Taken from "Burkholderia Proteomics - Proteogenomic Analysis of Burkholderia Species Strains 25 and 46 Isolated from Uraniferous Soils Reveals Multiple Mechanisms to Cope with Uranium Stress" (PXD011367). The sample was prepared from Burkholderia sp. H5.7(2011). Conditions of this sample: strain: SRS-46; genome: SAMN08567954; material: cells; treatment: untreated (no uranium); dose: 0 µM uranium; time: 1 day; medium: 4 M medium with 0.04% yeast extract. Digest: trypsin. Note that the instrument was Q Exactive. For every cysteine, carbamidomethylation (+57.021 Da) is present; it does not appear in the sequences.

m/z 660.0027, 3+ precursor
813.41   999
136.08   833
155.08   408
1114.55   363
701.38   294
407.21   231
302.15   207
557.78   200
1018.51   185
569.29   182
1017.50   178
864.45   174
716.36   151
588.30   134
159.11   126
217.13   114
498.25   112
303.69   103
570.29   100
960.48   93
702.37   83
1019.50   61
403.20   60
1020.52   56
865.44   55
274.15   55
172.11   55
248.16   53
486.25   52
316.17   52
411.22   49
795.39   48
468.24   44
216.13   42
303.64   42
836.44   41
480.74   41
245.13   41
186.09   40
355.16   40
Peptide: SKDGSLLYPGFPFASYTK
Probability correct: 99%
PTMs: none
Calculated monoisotopic mass: 1976.9884 Da
Cleavages seen: 12 of 17
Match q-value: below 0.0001
Matched peaks: 813.41 = y7; 136.08 = Imm-Y; 155.08 = int(PG); 1114.55 = y10; 701.38 = b7; 407.21 = y7++; 302.15 = int(PGF); 557.78 = y10++; 1018.51 = b10; 569.29 = y5; 1017.50 = y9; 864.45 = b8; 716.36 = y6; 588.30 = b6; 217.13 = int(FP-CO); 498.25 = y4; 570.29 = b6-H2O; 960.48 = y8; 248.16 = y2; 316.17 = int(PFA); 411.22 = y3; 795.39 = y7-H2O; 216.13 = b2; 480.74 = y8++; 245.13 = int(FP)